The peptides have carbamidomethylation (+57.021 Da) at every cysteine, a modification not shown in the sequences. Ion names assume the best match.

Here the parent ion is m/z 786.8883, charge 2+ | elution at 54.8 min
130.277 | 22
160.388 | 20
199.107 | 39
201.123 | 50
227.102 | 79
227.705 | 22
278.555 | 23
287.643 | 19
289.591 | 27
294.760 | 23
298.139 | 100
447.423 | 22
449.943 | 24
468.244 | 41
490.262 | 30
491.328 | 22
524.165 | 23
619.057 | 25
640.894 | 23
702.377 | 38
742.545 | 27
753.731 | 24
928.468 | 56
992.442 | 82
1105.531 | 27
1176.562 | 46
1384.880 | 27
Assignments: 490.262 -> y_4+, 992.442 -> y_9+, 1105.531 -> y_10+, 1176.562 -> y_11+, 227.102 -> b_2+, 298.139 -> b_3+, 468.244 -> b_5+, 199.107 -> a_2+
Rank 1: PEAVAIADNMASQQK
Estimated probability: 90%
Modifications: none
Molecular formula: C65H109N19O24S
Mass error: +0.4 ppm
Share of listed intensity explained: 46%
Bond coverage: 6 of 14
From protein: Periplakin (PPL, A0A671V0I1)
Protein's organism: Sparus aurata
Neutral mass: 1571.762 Da
Termini: one end was not made by the enzyme
Residues whose order the peaks leave open: P1-E2, A7-A11, S12-K15

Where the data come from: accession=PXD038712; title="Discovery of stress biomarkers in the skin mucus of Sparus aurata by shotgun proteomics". The sample comes from Sparus aurata. Conditions of this sample: material: skin mucus; treatment: hypoxia. Proteins were cut into peptides with trypsin. The experiment used Q Exactive as its mass spectrometer.